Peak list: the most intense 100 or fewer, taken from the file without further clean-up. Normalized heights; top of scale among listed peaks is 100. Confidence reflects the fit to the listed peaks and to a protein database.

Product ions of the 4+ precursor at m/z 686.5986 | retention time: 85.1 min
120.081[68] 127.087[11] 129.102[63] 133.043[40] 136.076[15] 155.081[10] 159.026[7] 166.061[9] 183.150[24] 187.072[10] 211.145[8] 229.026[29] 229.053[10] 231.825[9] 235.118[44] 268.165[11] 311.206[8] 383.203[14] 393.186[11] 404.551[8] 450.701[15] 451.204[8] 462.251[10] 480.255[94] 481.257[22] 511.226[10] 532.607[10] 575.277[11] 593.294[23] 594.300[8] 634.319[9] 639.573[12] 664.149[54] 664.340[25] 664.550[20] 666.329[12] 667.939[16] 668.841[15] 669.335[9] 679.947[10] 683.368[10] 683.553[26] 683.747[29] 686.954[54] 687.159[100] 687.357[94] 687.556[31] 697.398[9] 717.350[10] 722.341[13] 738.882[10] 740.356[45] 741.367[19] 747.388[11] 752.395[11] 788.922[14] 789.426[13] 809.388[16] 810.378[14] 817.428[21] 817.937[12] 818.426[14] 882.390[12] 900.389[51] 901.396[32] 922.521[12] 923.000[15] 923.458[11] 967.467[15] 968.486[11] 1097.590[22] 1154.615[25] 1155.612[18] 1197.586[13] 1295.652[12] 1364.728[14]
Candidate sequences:
* KTFDTFC[Carbamidomethyl]PLGPALVTKDSVADPHNL - strong, 90%
PTMs: carbamidomethylation on C7
Chemical formula: C123H191N31O38S
Monoisotopic mass: 2742.3687 Da
Precursor mass error: -1.2 ppm
Intensity explained: 35%
Cleavages seen: 10 of 24
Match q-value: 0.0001
Observed mass: 2742.365 Da
Ions assigned: 383.20 [y(3)] | 480.26 [y(4)] | 666.33 [y(6)] | 967.47 [y(9)] | 1295.65 [y(12)] | 788.92 [y(15)^2] | 817.43 [y(16)^2] | 593.29 [b(5)] | 740.36 [b(6)] | 900.39 [b(7)] | 450.70 [b(7)^2] | 747.39 [y(7)-H2O] | 575.28 [b(5)-H2O] | 722.34 [b(6)-H2O] | 882.39 [b(7)-H2O] | 268.17 [PLG internal] | 120.08 [Imm-F] | 133.04 [Imm-C(cam)] | 451.20 [b(7)^2 13C] | 481.26 [y(4) 13C] | 594.30 [b(5) 13C] | 789.43 [y(15)^2 13C] | 817.94 [y(16)^2 13C] | 901.40 [b(7) 13C]

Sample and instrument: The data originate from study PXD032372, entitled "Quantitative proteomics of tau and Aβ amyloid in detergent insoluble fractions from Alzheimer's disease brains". Source species: Homo sapiens. Conditions of this sample: material: frontal cortex; clinical group: Alzheimer's disease. The protein sample was treated with Lys-N for digestion. Run on Orbitrap Eclipse, fragmented with HCD.